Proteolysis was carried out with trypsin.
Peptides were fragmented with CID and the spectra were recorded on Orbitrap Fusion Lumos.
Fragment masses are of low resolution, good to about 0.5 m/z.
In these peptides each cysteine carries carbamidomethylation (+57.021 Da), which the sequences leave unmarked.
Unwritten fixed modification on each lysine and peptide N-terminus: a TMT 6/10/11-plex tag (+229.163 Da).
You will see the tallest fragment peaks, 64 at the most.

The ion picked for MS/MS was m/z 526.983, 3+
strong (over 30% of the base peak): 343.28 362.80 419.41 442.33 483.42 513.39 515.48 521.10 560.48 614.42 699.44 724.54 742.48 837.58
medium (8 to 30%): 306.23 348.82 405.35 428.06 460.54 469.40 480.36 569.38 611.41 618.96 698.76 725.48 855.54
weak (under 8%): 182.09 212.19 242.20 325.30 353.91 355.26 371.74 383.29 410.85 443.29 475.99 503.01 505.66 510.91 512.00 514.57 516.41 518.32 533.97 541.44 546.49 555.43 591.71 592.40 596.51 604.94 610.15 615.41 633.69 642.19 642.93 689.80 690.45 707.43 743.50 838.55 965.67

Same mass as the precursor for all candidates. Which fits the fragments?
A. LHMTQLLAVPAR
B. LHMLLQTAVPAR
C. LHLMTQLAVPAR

The answer is LHMLLQTAVPAR, option B. Matched b and y fragment ions: 9 for A, 20 for B and 11 for C.

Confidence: 99%
Annotation: b3^2 = 306.23; y3-H2O = 325.30; y3 or b1 = 343.28; b4^2 = 362.80; y7^2 = 371.74; b5^2 or y8-H2O^2 = 419.41; y8^2 = 428.06; y4 = 442.33; y4 M+1 = 443.29; b2 = 480.36; b6^2 = 483.42; y5 = 513.39; y5 M+1 = 514.57; p-H2O^3 = 521.10; b7^2 = 533.97; b8-H2O^2 = 560.48; b8^2 = 569.38; b3 = 611.41; y6 = 614.42; y6 M+1 = 615.41; b9^2 or y11^2 = 618.96; b4 = 724.54; b4 M+1 = 725.48; y7 = 742.48; y7 M+1 = 743.50; b5 = 837.58; y8 = 855.54; b6 = 965.67